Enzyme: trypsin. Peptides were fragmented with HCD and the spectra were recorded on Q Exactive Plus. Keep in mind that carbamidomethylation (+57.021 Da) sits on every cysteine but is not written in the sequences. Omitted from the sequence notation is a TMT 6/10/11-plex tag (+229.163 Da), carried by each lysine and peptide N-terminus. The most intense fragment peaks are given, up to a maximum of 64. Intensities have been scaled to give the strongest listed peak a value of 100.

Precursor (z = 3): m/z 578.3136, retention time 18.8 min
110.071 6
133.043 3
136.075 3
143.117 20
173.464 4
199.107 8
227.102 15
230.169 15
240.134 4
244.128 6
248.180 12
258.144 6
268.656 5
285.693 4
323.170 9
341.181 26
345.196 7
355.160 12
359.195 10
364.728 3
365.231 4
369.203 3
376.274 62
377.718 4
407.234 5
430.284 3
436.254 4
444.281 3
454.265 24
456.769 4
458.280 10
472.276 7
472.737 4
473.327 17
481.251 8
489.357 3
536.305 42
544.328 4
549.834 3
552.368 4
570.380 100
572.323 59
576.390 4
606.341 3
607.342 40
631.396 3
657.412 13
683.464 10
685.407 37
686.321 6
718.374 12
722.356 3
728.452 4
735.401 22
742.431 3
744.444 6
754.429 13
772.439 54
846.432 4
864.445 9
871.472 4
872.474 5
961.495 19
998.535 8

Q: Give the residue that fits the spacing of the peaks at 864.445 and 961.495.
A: Delta = 97.050; match: proline (P) (residue mass 97.053).

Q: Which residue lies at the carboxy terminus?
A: That is lysine (K).

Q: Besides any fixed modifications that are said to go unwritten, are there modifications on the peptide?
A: No modifications to list.

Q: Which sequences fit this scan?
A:
1. DINISPEQACK: 0.99

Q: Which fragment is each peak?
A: 133.04: immonium C(cam); 199.11: int. PE-CO; 227.10: int. PE; 230.17: cleaved tag; 268.66: y2^2; 345.20: b1; 355.16: int. PEQ; 376.27: y1; 430.28: a2; 458.28: b2; 472.74: y6-NH3^2; 481.25: y6^2; 536.31: y2; 544.33: a3; 572.32: b3; 607.34: y3; 657.41: a4; 685.41: b4; 718.37: y4-NH3; 735.40: y4; 744.44: a5; 754.43: b5-H2O; 772.44: b5; 846.43: y5-H2O; 864.45: y5; 961.50: y6; 998.54: b7